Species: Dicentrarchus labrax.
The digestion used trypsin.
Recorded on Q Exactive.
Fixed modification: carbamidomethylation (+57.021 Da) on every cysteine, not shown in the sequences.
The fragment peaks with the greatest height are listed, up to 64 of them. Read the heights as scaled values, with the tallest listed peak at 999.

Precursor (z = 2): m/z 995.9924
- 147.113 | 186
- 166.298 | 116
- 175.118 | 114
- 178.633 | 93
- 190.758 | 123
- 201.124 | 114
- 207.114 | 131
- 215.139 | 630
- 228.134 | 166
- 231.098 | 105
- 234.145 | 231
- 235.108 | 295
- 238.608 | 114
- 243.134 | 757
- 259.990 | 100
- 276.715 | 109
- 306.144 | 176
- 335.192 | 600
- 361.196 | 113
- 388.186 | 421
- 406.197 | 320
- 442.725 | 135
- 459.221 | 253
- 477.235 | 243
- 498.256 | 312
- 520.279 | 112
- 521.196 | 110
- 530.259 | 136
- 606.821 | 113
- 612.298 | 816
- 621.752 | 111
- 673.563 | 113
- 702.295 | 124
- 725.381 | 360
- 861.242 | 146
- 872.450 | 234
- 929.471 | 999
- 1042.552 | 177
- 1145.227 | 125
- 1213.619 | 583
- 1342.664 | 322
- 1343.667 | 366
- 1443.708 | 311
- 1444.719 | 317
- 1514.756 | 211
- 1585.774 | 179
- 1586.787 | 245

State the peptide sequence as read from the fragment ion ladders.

The precursor at m/z 995.9924 with charge 2+ has a neutral mass of 1989.970 Da.

y series, C-terminal end first, starting from the mass of water plus a proton (19.018):
y1 147.113: +128.095 = K
y2 234.145: +87.032 = S
y3 335.192: +101.047 = T
y4 498.256: +163.064 = Y
y5 612.298: +114.042 = N
y6 725.381: +113.083 = L/I
y7 872.450: +147.069 = F
y8 929.471: +57.021 = G
y9 1042.552: +113.081 = L/I
y11 1213.619: +171.067 = possibly G + N
y12 1342.664: +129.045 = E
y13 1443.708: +101.044 = T
y14 1514.756: +71.048 = A
y15 1585.774: +71.018 = A
From the last y ion to the intact peptide (MH+): 405.20 = an unresolved gap

b-ion ladder, read starting at the N-terminus, from a single proton (1.007):
b2 243.134: +242.127 = possibly E + L/I, or K + N
b3 406.197: +163.063 = Y
b4 477.235: +71.038 = A

That gives <gap 242.127>YAATE<gap 171.067>LGFLNYTSK; these steps do not settle the rest. L is written for L/I.

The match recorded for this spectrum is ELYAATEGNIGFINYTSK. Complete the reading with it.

242.127 = EL (calculated 242.127)
171.067 = GN (calculated 171.064)
Whole peptide: calculated 1989.968 Da, measured 1989.970.

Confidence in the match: very high, 99%
Ions assigned: 147.113 -> y1, 207.114 -> int. YA-CO, 215.139 -> a2, 228.134 -> int. NI, 231.098 -> int. TE, 234.145 -> y2, 235.108 -> int. YA, 243.134 -> b2, 306.144 -> int. YAA, 335.192 -> y3, 388.186 -> b3-H2O, 406.197 -> b3, 459.221 -> b4-H2O, 477.235 -> b4, 498.256 -> y4, 530.259 -> b5-H2O, 612.298 -> y5, 725.381 -> y6, 872.450 -> y7, 929.471 -> y8, 1042.552 -> y9, 1213.619 -> y11, 1342.664 -> y12, 1343.667 -> y12 13C, 1443.708 -> y13, 1444.719 -> y13 13C, 1514.756 -> y14, 1585.774 -> y15, 1586.787 -> y15 13C